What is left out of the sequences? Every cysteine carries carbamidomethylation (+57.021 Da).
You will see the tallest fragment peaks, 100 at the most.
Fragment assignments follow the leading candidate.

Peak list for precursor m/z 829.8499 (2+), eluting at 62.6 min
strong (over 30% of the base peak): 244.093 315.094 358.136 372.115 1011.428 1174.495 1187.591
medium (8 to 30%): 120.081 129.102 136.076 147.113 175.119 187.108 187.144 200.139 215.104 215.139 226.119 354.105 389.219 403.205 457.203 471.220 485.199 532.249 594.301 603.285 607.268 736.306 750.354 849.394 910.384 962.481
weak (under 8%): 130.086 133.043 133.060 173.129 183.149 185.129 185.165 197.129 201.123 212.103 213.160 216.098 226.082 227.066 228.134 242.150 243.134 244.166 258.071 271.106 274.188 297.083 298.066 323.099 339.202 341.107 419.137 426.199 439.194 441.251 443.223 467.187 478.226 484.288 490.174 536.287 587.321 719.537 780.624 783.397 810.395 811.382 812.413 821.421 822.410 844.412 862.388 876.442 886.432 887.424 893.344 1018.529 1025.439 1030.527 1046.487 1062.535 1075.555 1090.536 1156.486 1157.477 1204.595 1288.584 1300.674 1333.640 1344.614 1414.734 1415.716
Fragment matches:
y1: 175.119
y3: 403.205
y4: 532.249
y5: 603.285
y6: 750.354
y7: 910.384
y8: 1011.428
y9: 1174.495
b2: 258.071
b3: 315.094
b4: 372.115
b5: 485.199
y9-H2O: 1156.486
y9-NH3: 1157.477
b3-H2O: 297.083
b3-NH3: 298.066
b4-H2O: 354.105
b5-H2O: 467.187
a5: 457.203
int GGI: 228.134
int ENN: 358.136
imm F: 120.081
imm C(cam): 133.043
imm Y: 136.076
Assignment: [Formyl]-NDGGIYTCFAENNR
Confidence: high
Molecular formula: C68H99N21O26S; Theoretical neutral mass: 1657.6791 Da; Matched intensity: 43%; Measured neutral mass: 1657.685 Da; Order not fixed by the main ion series: N1-D2

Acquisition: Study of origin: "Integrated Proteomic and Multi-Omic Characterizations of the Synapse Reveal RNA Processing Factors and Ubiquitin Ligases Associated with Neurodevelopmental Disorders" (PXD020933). Species listed for the study: Homo sapiens and Mus musculus. The sample: strain: hiPSC-derived induced neurons; material: induced neurons; time: 3 weeks; extract: postsynaptic density fraction. The digesting enzyme was trypsin. Peptides were fragmented with HCD and the spectra were recorded on Q Exactive.